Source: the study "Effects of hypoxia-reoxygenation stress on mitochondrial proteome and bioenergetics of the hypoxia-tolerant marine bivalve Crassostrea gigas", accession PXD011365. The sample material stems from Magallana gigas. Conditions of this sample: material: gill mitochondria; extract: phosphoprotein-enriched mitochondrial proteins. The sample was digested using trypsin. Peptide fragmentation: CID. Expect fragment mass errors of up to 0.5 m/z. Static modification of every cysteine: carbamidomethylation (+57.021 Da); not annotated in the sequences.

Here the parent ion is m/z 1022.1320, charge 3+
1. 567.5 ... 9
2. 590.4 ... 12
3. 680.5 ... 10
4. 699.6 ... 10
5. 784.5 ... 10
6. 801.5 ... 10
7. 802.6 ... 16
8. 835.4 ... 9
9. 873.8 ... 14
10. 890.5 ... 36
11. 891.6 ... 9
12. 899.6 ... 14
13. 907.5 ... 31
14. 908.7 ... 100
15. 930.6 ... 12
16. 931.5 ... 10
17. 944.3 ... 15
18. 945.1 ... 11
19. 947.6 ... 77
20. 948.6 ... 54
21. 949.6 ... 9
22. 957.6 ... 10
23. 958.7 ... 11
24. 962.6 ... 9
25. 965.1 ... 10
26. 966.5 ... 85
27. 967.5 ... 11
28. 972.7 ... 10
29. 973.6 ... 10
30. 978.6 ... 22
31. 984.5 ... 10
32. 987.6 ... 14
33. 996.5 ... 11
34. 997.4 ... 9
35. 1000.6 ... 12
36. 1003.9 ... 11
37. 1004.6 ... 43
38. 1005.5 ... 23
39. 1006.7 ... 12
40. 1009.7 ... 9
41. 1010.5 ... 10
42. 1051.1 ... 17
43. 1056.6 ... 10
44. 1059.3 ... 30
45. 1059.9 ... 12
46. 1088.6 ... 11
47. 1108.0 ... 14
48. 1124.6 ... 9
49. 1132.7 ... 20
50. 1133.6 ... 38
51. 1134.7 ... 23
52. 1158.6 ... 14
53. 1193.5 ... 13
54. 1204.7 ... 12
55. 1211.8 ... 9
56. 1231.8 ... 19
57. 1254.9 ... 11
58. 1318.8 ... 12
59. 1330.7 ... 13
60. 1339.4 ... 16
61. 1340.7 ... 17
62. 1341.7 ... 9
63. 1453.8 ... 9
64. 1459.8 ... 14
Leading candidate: VSEIENEFNN(deam)YDQYNAWGPIYQEIK
How sure: doubtful
Next best: VSEIEN(deam)EFNNYDQYNAWGPIYQEIK (doubtful); VSEIENEFN(deam)NYDQYNAWGPIYQEIK (doubtful); VSEIENEFNNYDQ(deam)YNAWGPIYQEIK (doubtful)
Assigned peaks for the leading candidate:
y(9)(2+) 567.5
y(5) 680.5
b(7) 801.5
y(7) 890.5
y(7) M+1 891.6
y(8) 947.6
b(16)-H2O(2+) 957.6
b(16)(2+) 966.5
y(17)(2+) or b(17)(2+) 1059.3
y(18)(2+) 1132.7
y(9) 1133.6
y(9) M+1 1134.7
y(10) 1204.7
y(11) or y(21)(2+) 1318.8
b(11) 1340.7
b(11) M+1 1341.7
b(24)(2+) 1459.8